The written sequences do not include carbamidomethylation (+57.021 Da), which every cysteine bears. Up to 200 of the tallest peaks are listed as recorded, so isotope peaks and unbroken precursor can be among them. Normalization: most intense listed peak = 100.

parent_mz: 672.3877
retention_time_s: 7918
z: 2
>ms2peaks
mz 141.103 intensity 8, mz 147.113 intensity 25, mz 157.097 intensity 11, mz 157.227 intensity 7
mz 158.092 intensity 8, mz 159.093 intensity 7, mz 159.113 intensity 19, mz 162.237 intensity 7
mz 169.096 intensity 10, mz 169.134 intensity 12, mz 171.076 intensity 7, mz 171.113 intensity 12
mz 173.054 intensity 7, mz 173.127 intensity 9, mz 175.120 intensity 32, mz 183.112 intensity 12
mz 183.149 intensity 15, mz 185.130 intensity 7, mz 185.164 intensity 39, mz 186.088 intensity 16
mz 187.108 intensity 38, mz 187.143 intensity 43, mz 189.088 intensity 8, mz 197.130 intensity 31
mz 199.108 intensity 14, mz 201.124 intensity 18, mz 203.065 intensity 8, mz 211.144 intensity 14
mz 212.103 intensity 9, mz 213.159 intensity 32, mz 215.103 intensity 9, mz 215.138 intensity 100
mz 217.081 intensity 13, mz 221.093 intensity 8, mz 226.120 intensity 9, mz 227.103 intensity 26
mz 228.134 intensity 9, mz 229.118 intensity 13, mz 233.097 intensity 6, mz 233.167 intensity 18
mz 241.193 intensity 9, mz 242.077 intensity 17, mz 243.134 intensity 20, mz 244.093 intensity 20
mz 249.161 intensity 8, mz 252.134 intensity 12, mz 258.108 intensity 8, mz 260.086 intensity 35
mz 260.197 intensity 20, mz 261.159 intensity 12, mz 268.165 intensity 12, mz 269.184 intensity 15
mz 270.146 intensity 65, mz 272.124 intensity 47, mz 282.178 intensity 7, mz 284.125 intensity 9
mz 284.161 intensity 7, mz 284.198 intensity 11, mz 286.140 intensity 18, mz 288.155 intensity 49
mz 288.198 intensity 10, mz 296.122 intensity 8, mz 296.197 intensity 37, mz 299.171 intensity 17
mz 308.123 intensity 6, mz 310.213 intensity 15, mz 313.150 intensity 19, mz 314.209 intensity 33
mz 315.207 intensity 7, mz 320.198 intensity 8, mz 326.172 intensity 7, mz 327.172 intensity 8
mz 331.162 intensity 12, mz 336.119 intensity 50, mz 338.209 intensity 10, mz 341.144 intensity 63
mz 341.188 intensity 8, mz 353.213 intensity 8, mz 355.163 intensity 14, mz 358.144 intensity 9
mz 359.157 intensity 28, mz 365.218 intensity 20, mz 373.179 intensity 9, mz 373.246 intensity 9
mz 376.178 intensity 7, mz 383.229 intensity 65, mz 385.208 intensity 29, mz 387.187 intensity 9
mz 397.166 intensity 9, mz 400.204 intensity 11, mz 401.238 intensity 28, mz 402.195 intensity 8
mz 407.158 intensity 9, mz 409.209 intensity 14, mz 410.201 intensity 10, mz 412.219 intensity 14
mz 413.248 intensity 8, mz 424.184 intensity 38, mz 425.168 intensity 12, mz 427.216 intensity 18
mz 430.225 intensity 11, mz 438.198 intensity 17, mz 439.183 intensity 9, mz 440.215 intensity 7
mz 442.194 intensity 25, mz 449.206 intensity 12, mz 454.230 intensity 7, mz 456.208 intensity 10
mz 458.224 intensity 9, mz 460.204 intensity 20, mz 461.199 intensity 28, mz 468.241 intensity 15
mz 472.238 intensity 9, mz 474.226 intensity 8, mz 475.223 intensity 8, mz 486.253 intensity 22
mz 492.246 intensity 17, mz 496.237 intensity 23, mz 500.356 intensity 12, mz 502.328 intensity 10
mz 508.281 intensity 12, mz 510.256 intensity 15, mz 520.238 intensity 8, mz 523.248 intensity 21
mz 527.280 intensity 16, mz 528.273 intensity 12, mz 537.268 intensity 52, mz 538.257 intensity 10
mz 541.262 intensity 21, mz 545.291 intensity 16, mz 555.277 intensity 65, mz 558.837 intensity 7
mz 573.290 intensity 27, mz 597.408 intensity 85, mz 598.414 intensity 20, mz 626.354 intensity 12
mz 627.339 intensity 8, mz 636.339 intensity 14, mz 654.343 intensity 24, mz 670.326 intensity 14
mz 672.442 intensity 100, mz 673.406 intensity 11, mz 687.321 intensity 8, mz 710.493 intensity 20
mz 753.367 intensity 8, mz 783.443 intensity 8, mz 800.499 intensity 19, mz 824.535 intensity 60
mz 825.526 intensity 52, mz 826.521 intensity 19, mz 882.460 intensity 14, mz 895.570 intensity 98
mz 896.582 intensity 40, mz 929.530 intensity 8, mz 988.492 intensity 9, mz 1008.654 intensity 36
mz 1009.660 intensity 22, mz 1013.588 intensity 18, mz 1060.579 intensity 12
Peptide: DGYLANLPLVLR
Confidence in the match: 99%
Mods: none | Calculated monoisotopic mass: 1342.7609 Da | Intensity explained: 16% | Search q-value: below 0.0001 | From protein: Predicted phosphotransferase to Ser/Thr protein kinases (Rmet_0435, Q1LRA5) | Location: 304-315 | Species: Cupriavidus metallidurans | Neutral mass: 1342.761 Da | Order taken from the database: D1-G2, L9-L11
Interpreted peaks: 895.570 y8 | 597.408 y5 | 824.535 y7 | 336.119 b3 | 1008.654 y9 | 175.120 y1 | 1009.660 y9 13C | 710.493 y6 | 598.414 y5 13C | 492.246 a5 | 500.356 y4 | 449.206 b4 | 520.238 b5 | 158.092 y1-NH3 | 173.054 b2 | 308.123 a3

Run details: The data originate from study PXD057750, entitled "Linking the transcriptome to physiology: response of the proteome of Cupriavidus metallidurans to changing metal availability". The sample was taken from Cupriavidus metallidurans CH34. Ultrasonication, ultracentrifugation into soluble and membrane fractions, SP3 digestion with trypsin/Lys-C, C18 cleanup; 180 min nanoLC gradient, Orbitrap Exploris 480 with FAIMS, label-free. Conditions of this sample: medium: Tris-buffered mineral salt medium with sodium gluconate. The digest was prepared with trypsin. Fragmentation was carried out by HCD, with Orbitrap Exploris 480 as the instrument.